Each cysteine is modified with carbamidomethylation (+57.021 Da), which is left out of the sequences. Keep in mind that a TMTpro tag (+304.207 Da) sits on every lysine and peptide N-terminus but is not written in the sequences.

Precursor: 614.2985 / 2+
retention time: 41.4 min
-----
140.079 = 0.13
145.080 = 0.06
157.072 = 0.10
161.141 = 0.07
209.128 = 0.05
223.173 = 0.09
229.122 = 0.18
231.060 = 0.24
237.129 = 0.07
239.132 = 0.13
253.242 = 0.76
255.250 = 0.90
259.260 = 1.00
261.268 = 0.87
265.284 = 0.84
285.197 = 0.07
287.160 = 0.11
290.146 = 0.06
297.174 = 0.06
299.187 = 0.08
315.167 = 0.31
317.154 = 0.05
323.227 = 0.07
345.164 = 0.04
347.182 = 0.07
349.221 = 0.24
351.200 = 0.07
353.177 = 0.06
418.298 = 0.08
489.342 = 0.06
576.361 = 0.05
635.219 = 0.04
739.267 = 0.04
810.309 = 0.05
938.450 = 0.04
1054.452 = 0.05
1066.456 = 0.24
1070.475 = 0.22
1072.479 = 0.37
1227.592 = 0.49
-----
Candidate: LASCSDDR
Reliability: 0.90
Mods: only the fixed ones
Molecular formula: C42[13C]7H83N13[15N]2O19S
Theoretical neutral mass: 1226.5886 Da
Mass error: -5.0 ppm
Bond coverage: 4 of 7
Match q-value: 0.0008
Protein match: Probable cytosolic iron-sulfur protein assembly protein CIAO1 (Ciao1, A0A3L7HFF9)
Protein positions: 209-216
Observed mass: 1226.582 Da
Stretches of unproven order: C4-D6, D7-R8
Interpreted peaks: {"290.146": "y2", "418.298": "b1", "489.342": "b2", "576.361": "b3", "635.219": "y5-NH3", "739.267": "y6", "810.309": "y7", "938.450": "b6", "1227.592": "precursor"}

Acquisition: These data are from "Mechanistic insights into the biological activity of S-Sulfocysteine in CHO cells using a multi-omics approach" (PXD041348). Organism: Cricetulus griseus. Proteolysis: trypsin. The peptides were measured on timsTOF Pro.